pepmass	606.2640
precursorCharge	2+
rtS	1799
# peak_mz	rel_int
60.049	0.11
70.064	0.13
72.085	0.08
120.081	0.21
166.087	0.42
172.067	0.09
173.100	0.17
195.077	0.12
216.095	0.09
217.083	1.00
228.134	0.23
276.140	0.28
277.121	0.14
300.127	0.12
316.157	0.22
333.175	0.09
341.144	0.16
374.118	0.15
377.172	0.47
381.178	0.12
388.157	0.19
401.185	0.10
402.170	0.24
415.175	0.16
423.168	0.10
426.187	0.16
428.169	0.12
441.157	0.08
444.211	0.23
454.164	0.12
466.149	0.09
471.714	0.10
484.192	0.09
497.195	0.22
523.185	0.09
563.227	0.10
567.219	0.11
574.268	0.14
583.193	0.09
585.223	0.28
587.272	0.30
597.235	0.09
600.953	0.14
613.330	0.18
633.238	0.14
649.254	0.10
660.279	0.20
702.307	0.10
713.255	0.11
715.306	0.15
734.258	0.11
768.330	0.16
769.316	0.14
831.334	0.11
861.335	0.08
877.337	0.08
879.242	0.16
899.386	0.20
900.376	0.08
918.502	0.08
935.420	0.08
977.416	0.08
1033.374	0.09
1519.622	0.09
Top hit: SEVQTDGNSQF 99%
Elemental formula: C49H74N14O22 | Precursor error: +2.7 ppm | Explained intensity: 22% | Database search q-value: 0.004 | Protein match: Coiled-coil domain-containing protein 14 (CCDC14, Q49A88) | Location: 276-286 | Protein's organism: Homo sapiens | Residues the ladder does not order: S1-E2, V3-Q4, T5-N8, S9-Q10
Peak identities: 120.081 Imm-F, 166.087 y1, 217.083 b2, 277.121 y2-NH3, 381.178 y3, 444.211 b4, 649.254 y6-H2O, 900.376 b9-H2O

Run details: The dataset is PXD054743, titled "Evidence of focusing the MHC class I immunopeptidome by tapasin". Taxon: Homo sapiens. The study asks whether the peptide-editing chaperone tapasin focuses the MHC class I peptide repertoire toward high-affinity ligands. MHC class I peptides were eluted from 721.220 cells engineered to express tapasin and one of three closely related allomorphs: HLA-B*44:02 (tapasin dependent), HLA-B*44:05 (tapasin independent) or HLA-B*44:05 W147A (tapasin dependent). The peptides of each line were fractionated into pools and analysed by mass spectrometry. Sample conditions: strain: LCL 721.220; material: B-lymphoblast cell line; genotype: HLA-B*44:05 with tapasin; extract: MHC class I immunoaffinity purified peptides, acid eluted; fraction: 6. The samples were not digested with a protease. Run on TripleTOF 5600.